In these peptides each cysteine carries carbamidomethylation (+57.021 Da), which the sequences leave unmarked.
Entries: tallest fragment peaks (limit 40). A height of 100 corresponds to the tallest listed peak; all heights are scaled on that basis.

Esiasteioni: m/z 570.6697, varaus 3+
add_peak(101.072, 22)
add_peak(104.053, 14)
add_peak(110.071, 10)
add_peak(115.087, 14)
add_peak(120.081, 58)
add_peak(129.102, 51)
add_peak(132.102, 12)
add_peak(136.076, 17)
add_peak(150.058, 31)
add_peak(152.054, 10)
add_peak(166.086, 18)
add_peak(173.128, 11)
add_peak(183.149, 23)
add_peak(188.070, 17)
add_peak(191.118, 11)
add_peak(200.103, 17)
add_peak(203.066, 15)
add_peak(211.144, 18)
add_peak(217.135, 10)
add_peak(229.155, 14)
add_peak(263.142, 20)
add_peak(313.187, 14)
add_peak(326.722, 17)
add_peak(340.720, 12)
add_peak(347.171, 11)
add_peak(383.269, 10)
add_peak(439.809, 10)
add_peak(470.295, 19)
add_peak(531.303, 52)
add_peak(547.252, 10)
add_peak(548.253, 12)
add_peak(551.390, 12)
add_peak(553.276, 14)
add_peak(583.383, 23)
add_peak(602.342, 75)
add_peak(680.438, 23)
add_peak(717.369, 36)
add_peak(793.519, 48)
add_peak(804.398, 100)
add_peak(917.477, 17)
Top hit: LEKVIPLISDAGLRW
Est. probability: 99%
Modified residues: none
Elemental formula: C80H132N20O21
Mass error: -0.2 ppm
Share of listed intensity explained: 50%
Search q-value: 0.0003
Protein: LETM1 domain-containing protein 1 (LETMD1, Q6P1Q0)
Species: Homo sapiens
Observed mass: 1708.987 Da
Annotation: y4 (531.303) | y5 (602.342) | y6 (717.369) | y7 (804.398) | y8 (917.477) | b4 (470.295) | b5 (583.383) | b6 (680.438) | b6 2+ (340.720) | b7 (793.519) | IP-CO internal (183.149) | SD internal (203.066) | IP internal (211.144)

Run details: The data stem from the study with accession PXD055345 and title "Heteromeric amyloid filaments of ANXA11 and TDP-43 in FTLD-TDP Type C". Derived from Homo sapiens. Sample conditions: material: prefrontal cortex, sarkosyl-insoluble filament extract; clinical group: FTLD-TDP type C; extract: sarkosyl-insoluble, chymotrypsin digest; fraction: 3. Proteins were cut into peptides with chymotrypsin. Fragmentation was carried out by HCD, with Q Exactive Plus as the instrument.